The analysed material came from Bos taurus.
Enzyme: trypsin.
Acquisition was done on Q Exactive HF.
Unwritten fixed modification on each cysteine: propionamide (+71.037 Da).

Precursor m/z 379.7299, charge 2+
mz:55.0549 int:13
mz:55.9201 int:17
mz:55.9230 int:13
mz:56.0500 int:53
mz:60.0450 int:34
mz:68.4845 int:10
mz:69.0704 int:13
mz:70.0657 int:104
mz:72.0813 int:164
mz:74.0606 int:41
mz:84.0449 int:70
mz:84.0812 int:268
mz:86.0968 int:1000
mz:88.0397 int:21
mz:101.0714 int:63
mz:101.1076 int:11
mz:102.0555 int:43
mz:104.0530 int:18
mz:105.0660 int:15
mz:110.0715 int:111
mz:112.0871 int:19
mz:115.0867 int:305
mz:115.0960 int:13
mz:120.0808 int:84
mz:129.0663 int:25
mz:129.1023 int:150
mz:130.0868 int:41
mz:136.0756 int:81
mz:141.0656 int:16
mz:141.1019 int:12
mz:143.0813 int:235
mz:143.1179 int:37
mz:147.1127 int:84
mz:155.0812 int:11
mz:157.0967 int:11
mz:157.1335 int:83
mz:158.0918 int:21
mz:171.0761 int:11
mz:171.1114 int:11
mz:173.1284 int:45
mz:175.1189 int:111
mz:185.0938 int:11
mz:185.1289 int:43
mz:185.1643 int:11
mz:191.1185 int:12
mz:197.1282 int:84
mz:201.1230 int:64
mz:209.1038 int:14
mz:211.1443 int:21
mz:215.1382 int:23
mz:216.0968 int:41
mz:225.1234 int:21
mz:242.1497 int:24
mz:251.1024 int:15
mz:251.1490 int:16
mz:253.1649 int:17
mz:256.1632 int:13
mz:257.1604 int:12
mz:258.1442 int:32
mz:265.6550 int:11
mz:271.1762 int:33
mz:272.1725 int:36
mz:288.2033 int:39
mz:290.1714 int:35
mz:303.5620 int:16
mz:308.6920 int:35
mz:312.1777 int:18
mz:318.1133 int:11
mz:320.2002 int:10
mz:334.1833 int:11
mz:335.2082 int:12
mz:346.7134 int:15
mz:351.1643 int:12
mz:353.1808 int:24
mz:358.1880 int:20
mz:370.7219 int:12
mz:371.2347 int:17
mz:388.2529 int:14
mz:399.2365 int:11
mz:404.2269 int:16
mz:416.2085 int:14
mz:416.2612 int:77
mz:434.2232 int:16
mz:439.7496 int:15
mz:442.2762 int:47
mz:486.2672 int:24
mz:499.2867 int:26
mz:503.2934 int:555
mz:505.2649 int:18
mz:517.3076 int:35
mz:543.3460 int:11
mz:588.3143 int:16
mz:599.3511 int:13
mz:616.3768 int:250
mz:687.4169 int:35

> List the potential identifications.
AAISQLR (0.99)

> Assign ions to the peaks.
175.1189 (y1), 288.2033 (y2), 416.2612 (y3), 503.2934 (y4), 616.3768 (y5), 308.6920 (y5^2), 687.4169 (y6), 143.0813 (b2), 256.1632 (b3), 158.0918 (y1-NH3), 271.1762 (y2-NH3), 399.2365 (y3-NH3), 486.2672 (y4-NH3), 599.3511 (y5-NH3), 335.2082 (y6-H2O^2), 115.0867 (a2), 370.7219 (p-H2O^2), 157.1335 (int. AI-CO), 173.1284 (int. IS-CO), 185.1289 (int. AI), 201.1230 (int. IS), 216.0968 (int. SQ), 242.1497 (int. QL), 60.0450 (S immonium), 84.0449 (Q-NH3 immonium), 86.0968 (L/I immonium), 101.0714 (Q immonium), 112.0871 (R-NH3 immonium)

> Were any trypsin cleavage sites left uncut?
No.

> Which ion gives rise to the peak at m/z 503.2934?
The peak at m/z 503.2934 is assigned to y4, which represents the last 4 residues (SQLR), charge 1+.

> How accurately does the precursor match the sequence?
Theory gives m/z 379.7296; the error is then +0.8 ppm.